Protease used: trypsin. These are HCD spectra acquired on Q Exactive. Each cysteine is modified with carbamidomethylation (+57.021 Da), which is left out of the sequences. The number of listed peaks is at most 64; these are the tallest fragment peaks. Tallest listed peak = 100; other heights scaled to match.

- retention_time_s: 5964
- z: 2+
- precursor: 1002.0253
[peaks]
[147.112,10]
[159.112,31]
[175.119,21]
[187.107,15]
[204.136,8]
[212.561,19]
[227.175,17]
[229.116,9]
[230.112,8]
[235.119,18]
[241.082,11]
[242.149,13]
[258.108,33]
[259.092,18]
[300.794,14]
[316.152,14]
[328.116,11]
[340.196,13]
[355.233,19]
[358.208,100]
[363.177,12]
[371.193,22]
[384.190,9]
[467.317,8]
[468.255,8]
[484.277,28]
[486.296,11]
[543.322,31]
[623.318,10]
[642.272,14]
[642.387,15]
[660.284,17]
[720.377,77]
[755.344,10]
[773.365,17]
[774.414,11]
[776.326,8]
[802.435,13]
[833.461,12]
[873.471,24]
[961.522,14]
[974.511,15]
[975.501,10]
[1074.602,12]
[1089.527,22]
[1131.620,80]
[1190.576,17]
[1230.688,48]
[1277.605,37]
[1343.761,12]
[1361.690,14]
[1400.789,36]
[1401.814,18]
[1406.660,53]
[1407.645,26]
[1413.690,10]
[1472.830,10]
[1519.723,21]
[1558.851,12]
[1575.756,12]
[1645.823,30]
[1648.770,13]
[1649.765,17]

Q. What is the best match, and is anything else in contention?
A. SVEESAGLVGLQLPHQPGGK [0.90]

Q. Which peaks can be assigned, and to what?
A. 147.112: y1, 159.112: a2, 187.107: b2, 204.136: y2, 229.116: int(VE), 235.119: int(PH), 241.082: int(EE-H2O), 242.149: int(LQ), 259.092: int(EE), 316.152: b3, 340.196: y4-H2O, 355.233: int(LQL), 358.208: y4, 363.177: int(PHQ), 623.318: y6, 642.272: b7-H2O, 660.284: b7, 720.377: y7, 755.344: b8-H2O, 773.365: b8, 833.461: y8, 961.522: y9, 1074.602: y10, 1131.620: y11, 1230.688: y12, 1343.761: y13, 1400.789: y14, 1558.851: y16, 1645.823: b16

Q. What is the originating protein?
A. Protein FMC1 homolog (Fmc1, Q4G012), residues 90 to 109.

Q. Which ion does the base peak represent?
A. Peak at m/z 358.208, assigned y4: the last 4 residues (PGGK), charge 1+.